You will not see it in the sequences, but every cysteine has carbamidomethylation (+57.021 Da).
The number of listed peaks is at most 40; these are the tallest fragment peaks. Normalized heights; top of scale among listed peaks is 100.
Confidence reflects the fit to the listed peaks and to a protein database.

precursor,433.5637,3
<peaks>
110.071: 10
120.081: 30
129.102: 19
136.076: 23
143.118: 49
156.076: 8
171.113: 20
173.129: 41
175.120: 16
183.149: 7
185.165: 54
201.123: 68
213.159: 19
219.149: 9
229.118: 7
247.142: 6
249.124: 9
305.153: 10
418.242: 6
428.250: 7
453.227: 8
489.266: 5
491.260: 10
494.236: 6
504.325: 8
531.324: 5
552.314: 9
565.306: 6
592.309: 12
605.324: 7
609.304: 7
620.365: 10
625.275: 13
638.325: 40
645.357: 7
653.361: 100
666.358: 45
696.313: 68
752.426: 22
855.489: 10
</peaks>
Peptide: KIVYEGPELNH
Est. probability: 0.40
Other contenders: something else, 0.60
Observed mass: 1297.669 Da
Interpreted peaks: 156.076 [y1], 609.304 [y5], 305.153 [y5++], 504.325 [b4], 494.236 [y4-H2O], 110.071 [imm. H], 136.076 [imm. Y]

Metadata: The sample was sourced from Mus musculus. The study asks how loss of TNFα in muscle affects myoblast differentiation and which proteins in the TNFα pathway change. Primary myoblasts from floxed control and TNFα conditional knockout mice were differentiated for 2 days, and their nuclear and cytoplasmic proteins were profiled separately. Sample details: material: primary myoblasts; genotype: floxed control (Tnf flox); time: 2 days differentiation; extract: cytoplasmic protein fraction. Proteins were subjected to digestion with trypsin. MS2 spectra: HCD, acquired on Orbitrap Exploris 480.